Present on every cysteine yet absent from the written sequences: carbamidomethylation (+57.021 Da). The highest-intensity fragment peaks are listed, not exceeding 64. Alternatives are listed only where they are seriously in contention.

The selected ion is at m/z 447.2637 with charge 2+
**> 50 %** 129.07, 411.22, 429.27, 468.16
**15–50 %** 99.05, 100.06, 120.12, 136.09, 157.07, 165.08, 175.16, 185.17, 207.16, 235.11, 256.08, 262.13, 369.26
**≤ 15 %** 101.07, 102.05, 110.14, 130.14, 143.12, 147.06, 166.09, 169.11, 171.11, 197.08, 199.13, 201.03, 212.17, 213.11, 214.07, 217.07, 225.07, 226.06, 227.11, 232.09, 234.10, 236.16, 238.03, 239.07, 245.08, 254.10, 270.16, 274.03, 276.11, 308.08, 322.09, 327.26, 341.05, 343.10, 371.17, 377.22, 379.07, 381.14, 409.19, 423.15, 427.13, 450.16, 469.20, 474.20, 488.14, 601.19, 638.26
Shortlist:
#1 [Carbamyl]-LVAVPHSK, strong, 85%
PTMs: carbamylation on the N-terminus
Theoretical neutral mass: 892.5131 Da
Explained intensity: 32%
Protein match: Inorganic pyrophosphatase (ppa, P0A7B0)
Order not shown by the fragments: none
Explained peaks:
110.14	H immonium
129.07	a1
147.06	y1
157.07	b1
217.07	y2-17
234.10	y2
235.11	y4^2
238.03	b2-18
256.08	b2
327.26	b3
369.26	y7^2
371.17	y3
450.16	y4-18
468.16	y4
469.20	y4 iso1
638.26	y6

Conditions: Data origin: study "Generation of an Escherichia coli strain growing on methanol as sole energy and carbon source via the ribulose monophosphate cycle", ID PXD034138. Biological source: Escherichia coli. Sample conditions: material: cells. Digestion: trypsin. The mass spectrometer used for acquisition was Orbitrap Fusion Lumos. Fragment tolerance: 0.5 m/z.